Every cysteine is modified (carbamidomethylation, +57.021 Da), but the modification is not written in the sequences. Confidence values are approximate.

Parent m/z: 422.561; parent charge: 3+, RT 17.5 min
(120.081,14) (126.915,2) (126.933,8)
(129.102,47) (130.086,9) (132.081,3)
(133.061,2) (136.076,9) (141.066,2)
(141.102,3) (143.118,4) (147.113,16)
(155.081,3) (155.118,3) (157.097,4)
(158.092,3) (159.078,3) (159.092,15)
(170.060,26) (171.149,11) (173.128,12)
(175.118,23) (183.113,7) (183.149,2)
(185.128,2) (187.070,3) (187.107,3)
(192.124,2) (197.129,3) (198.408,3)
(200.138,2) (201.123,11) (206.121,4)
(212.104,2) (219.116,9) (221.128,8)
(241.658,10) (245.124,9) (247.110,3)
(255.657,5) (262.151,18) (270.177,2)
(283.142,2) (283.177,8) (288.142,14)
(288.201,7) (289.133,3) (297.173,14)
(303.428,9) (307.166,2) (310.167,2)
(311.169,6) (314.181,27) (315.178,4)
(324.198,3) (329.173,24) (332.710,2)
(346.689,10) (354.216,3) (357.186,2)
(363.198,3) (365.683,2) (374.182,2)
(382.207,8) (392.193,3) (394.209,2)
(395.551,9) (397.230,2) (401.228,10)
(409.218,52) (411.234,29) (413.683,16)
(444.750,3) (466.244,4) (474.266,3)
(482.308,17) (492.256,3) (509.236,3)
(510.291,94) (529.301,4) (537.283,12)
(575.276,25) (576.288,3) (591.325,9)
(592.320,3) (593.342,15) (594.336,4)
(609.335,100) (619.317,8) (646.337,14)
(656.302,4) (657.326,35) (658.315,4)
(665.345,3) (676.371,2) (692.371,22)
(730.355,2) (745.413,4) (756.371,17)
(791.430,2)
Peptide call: KAGGPVM[Oxidation]VTFSR
Confidence: 99%
Not ruled out: none
Modifications: oxidation on M7 | Chemical formula: C55H92N16O16S | Calculated mass: 1264.6598 Da | Share of listed intensity explained: 41% | Bond coverage: 8 of 11 | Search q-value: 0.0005 | Neutral mass: 1264.661 Da | Residues whose order the peaks leave open: K1-A2, V8-T9
Fragment ions: y1 175.118, y2 262.151, y3 409.218, y5 609.335, y6 756.371, b2 200.138, b4 314.181, b5 411.234, b5++ 206.121, b6++ 255.657, b7++ 329.173, y1-NH3 158.092, y2-NH3 245.124, y3-NH3 392.193, y4-H2O 492.256, y5-H2O 591.325, y6-CH4SO 692.371, b2-NH3 183.113, b3-H2O++ 120.081, b5-NH3 394.209, b7-CH4SO 593.342, b11-H2O++ 537.283, parent-CH4SO+++ 401.228, int GGP 212.104, int AGGP 283.142, int GGPV 311.169

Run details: Digestion: trypsin. Fragmented by HCD.